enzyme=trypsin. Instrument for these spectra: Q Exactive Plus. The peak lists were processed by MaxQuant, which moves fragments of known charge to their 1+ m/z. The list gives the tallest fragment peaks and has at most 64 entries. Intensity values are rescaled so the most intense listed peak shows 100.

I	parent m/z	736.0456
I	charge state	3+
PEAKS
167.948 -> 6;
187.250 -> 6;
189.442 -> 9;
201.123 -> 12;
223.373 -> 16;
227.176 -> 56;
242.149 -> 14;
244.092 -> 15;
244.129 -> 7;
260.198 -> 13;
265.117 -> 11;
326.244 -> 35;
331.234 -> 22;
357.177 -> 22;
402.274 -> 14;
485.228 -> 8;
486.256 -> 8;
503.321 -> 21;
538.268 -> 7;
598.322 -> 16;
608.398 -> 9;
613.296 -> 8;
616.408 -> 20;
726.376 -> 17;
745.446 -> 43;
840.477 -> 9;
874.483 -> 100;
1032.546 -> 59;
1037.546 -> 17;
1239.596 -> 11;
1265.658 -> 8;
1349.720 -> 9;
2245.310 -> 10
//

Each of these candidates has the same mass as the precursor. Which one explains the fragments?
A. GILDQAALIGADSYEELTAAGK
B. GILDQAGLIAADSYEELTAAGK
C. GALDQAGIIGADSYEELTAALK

C, sequence GALDQAGIIGADSYEELTAALK.

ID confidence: 99%
Ion assignments:
- y_2, 260.198
- y_3, 331.234
- y_4, 402.274
- y_5, 503.321
- y_6, 616.408
- y_7, 745.446
- y_8, 874.483
- y_9, 1037.546
- y_11, 1239.596
- b_3, 242.149
- b_4, 357.177
- b_5, 485.228
- b_7, 613.296
- b_8, 726.376
- b_6-H2O, 538.268
- int II, 227.176
- int DQ, 244.092
- int TAA, 244.129